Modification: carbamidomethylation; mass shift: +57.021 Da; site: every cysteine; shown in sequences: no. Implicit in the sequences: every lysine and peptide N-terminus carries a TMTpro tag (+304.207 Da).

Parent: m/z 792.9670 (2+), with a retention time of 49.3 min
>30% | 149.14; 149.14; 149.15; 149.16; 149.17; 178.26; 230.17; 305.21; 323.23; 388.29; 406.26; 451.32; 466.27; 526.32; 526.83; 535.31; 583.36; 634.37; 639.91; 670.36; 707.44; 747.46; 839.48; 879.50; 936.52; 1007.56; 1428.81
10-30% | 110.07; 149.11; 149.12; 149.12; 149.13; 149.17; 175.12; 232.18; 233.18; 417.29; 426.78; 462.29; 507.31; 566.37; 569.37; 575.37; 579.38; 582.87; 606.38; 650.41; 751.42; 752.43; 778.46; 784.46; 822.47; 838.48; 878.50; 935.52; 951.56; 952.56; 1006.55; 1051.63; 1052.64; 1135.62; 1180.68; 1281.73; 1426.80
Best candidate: TEVLMGAQK (0.99)
Mods: only the fixed ones; Calculated monoisotopic mass: 1583.9202 Da; Error: -0.5 ppm; Bonds covered: 8 of 8; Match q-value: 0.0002; Protein match: Laminin subunit beta-2 (Lamb2, Q61292); Observed mass: 1583.919 Da
Peak identities:
- y1, 451.32
- y2, 579.38
- y3, 650.41
- y4, 707.44
- y5, 838.48
- y6, 951.56
- b1, 406.26
- b2, 535.31
- b3, 634.37
- b4, 747.46
- b5, 878.50
- b6, 935.52
- b7, 1006.55
- a2, 507.31
- a3, 606.38
- precursor-NH3^2+, 784.46
- intact tag, 305.21

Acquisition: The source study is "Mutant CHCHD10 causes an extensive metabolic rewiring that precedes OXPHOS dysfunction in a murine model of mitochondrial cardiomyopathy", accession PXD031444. The sample analysed here came from Mus musculus. Sample conditions: material: heart. For digestion, trypsin was used. The peptide ions were fragmented by HCD; the mass spectrometer was Orbitrap Fusion Lumos.